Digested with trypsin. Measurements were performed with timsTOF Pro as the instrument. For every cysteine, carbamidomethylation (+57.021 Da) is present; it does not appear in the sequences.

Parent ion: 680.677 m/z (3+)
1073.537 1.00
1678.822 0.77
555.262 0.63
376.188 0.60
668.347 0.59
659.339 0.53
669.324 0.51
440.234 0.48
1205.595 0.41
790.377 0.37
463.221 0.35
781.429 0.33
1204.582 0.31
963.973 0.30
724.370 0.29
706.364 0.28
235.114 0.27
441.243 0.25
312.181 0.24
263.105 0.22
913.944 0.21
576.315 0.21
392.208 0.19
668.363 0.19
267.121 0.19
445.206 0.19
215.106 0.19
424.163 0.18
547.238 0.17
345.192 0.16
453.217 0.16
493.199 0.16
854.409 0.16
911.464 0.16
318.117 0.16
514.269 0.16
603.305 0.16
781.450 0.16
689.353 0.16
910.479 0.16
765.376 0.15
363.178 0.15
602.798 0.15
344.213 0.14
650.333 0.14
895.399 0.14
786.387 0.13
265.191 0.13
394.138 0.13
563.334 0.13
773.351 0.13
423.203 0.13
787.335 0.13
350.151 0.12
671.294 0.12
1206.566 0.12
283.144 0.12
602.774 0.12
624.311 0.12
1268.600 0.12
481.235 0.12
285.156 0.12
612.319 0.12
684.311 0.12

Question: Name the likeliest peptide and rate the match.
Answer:
1) ITFVDFIMYELLDQHR [very high, 99%]

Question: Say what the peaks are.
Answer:
m/z 312.18: y2
m/z 440.23: y3
m/z 555.26: y4
m/z 668.35: y5
m/z 781.43: y6
m/z 910.48: y7
m/z 1073.54: y8
m/z 1204.58: y9
m/z 602.80: y9^2+
m/z 659.34: y10^2+
m/z 790.38: y12^2+
m/z 1678.82: y13
m/z 963.97: y15^2+
m/z 423.20: y3-NH3
m/z 650.33: y5-H2O
m/z 724.37: y11-NH3^2+
m/z 376.19: int DFI
m/z 463.22: int TFVD
m/z 603.31: y9^2+ isotope
m/z 1205.60: y9 isotope